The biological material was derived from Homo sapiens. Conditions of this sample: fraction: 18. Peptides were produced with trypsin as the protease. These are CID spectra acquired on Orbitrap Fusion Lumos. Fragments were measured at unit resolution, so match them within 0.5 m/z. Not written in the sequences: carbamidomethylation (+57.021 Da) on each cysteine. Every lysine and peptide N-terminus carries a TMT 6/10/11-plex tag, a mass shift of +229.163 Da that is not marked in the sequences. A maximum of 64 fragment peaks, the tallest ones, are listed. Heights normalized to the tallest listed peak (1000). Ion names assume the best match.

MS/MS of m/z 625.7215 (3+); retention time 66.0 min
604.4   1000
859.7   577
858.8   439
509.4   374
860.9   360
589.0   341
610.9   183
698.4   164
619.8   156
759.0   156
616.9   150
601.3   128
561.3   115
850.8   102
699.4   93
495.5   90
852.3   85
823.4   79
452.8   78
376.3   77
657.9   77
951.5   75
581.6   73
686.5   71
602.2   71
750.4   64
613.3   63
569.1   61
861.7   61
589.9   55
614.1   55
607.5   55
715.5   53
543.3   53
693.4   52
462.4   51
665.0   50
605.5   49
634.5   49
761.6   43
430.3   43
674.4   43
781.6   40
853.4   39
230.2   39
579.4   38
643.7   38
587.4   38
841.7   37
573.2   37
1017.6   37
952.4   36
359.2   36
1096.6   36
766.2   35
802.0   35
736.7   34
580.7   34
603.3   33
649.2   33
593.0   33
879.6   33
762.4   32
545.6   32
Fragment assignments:
  376.3 y1
  561.3 y3
  674.4 y4
  761.6 y5
  858.8 y6
  665.0 y8++
  759.0 y10++
  1017.6 b5
  509.4 b5++
  601.3 b7++
  657.9 b8++
  686.5 b9++
  543.3 y3-H2O
  619.8 precursor-H2O+++
Proposed sequence: ETSKLPSLGQK (near certain)
PTMs: only the fixed ones | Theoretical neutral mass: 1874.1445 Da | Precursor error: -1.0 ppm | Share of listed intensity explained: 27% | Protein: Exophilin-5 (EXPH5, Q8NEV8) | Protein positions: 137-147 | Protein's organism: Homo sapiens | Stretches of unproven order: T2-S3, K4-L5